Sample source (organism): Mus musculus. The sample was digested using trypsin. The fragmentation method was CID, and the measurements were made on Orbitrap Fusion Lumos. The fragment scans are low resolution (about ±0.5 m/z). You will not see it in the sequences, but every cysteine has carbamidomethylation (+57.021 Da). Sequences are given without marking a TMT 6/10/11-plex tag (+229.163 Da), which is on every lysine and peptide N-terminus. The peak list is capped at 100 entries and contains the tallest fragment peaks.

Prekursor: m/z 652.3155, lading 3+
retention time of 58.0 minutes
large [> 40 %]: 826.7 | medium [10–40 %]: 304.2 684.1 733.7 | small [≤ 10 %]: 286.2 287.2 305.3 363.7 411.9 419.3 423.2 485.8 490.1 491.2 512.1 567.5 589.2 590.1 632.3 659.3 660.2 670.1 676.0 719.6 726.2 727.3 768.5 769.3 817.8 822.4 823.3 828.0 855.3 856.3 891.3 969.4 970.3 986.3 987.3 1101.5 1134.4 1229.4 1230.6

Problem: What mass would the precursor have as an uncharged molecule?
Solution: 1953.925 Da, found by subtracting 1.00728 from the m/z and multiplying the difference by 3.

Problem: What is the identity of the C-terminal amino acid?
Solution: That is arginine (R).

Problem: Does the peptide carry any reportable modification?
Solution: No, there is none to report.

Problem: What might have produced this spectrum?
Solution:
1. PGGAFYFMEHVADER, 99%

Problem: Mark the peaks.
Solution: 304.2 y2 | 363.7 y6(2+) | 490.1 y4 | 491.2 y4 iso1 | 589.2 y5 | 590.1 y5 iso1 | 659.3 b5 | 684.1 b10(2+) | 726.2 y6 | 727.3 y6 iso1 | 733.7 b11(2+) | 769.3 b12(2+) | 822.4 b6 | 826.7 b13(2+) | 855.3 y7 | 891.3 b14(2+) | 969.4 b7 | 1229.4 b9

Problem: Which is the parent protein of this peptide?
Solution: UbiE1 (Tmt1a, Q1XG79), residues 166 to 180.

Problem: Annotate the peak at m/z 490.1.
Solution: m/z 490.1 = y4; the last 4 residues (ADER), charge 1+.

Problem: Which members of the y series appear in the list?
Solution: y2, y4, y5, y6 and y7.

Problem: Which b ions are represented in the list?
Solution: b5, b6, b7, b9, b10, b11, b12, b13 and b14.